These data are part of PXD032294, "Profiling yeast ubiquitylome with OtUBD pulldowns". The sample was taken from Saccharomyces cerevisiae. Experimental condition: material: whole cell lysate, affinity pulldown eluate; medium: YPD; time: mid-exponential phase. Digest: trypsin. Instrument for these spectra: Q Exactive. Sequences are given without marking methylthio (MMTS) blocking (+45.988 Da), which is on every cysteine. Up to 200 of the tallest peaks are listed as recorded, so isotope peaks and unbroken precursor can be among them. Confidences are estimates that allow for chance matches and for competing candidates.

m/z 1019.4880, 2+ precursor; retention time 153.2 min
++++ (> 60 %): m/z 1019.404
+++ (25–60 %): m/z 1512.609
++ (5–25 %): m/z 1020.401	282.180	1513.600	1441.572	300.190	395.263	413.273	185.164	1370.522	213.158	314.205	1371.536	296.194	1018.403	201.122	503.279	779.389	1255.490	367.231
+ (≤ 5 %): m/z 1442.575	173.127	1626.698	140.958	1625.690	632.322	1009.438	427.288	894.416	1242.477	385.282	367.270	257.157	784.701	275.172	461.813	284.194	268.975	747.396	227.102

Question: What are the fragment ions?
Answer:
275.172 y2+
503.279 y4+
632.322 y5+
779.389 y6+
894.416 y7+
1009.438 y8+
1370.522 y11+
1441.572 y12+
1512.609 y13+
1625.690 y14+
213.158 b2+
300.190 b3+
413.273 b4+
257.157 y2-H2O+
282.180 b3-H2O+
395.263 b4-H2O+
185.164 a2+
173.127 int LS-CO
201.122 int LS
296.194 int LSL-H2O
314.205 int LSL
427.288 int LSLI
1371.536 y11+ M+1
1442.575 y12+ M+1
1513.600 y13+ M+1
1626.698 y14+ M+1

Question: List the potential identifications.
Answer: VLSLIAADDMDDFEDLQK [0.99]

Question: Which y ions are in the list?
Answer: y2, y4, y5, y6, y7, y8, y11, y12, y13 and y14.

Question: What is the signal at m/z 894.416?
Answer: That's y7+ at m/z 894.416, in other words the last 7 residues (DFEDLQK), charge 1+.

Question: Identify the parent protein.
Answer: Calcium-channel protein CCH1 (CCH1, P50077), residues 174 to 191.